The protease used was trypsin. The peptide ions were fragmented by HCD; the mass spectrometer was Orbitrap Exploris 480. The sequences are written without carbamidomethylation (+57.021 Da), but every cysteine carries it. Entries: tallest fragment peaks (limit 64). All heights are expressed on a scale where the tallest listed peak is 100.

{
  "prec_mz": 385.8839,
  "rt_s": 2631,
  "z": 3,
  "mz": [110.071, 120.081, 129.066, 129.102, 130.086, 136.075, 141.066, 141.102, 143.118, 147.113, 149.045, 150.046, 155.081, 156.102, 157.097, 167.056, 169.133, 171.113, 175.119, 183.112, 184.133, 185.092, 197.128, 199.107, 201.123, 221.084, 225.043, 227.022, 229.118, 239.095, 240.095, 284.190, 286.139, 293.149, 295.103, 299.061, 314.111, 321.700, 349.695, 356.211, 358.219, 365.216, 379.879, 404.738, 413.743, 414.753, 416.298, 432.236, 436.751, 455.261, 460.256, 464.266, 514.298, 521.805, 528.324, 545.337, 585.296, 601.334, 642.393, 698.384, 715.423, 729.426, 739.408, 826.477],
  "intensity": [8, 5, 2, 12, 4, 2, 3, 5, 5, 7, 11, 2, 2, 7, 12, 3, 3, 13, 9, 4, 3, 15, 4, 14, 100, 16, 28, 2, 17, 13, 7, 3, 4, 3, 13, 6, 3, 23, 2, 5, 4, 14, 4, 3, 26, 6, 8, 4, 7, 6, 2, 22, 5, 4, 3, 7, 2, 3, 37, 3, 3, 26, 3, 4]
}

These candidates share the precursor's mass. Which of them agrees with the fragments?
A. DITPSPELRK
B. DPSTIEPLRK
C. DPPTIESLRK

It's A: DITPSPELRK.

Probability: 99%
Annotation: y(1)+ = 147.11, y(3)+ = 416.30, y(4)+ = 545.34, y(5)+ = 642.39, y(5)++ = 321.70, y(6)+ = 729.43, y(6)++ = 365.22, y(7)+ = 826.48, y(7)++ = 413.74, y(8)++ = 464.27, b(2)+ = 229.12, y(1)-H2O+ = 129.10, y(1)-NH3+ = 130.09, y(6)-H2O++ = 356.21, y(7)-H2O++ = 404.74, y(8)-H2O++ = 455.26, a(2)+ = 201.12, prec-H2O+++ = 379.88, int PS-CO = 157.10, int TP-CO = 171.11, int PS = 185.09, int TP = 199.11, int TPS = 286.14